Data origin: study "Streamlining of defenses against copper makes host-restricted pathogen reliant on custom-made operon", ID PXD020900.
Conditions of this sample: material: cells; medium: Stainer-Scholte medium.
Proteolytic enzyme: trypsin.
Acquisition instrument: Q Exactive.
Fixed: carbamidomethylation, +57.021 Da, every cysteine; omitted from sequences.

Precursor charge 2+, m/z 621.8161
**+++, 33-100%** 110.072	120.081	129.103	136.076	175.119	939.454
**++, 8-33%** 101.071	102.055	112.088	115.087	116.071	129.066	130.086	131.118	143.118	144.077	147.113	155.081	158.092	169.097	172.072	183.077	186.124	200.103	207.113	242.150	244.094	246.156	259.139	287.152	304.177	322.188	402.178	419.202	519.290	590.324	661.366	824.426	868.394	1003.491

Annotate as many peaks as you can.
y1 (175.119), y5 (519.290), y6 (590.324), y7 (661.366), y8 (824.426), y9 (939.454), b2 (304.177), b3 (419.202), b8 (868.394), y1-NH3 (158.092), y2-NH3 (259.139), b2-NH3 (287.152), b3-NH3 (402.178), imm. R-NH3 (112.088), imm. F (120.081), imm. Y (136.076)

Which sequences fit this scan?
FRDYAASGVTR (prob. 0.99)

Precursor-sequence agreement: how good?
The theoretical m/z is 621.8149, which gives an error of +1.9 ppm.

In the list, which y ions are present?
y1, y5, y6, y7, y8 and y9.

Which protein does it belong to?
Heme chaperone HemW (L490_2772, A0ABR4RJT1), residues 136 to 146.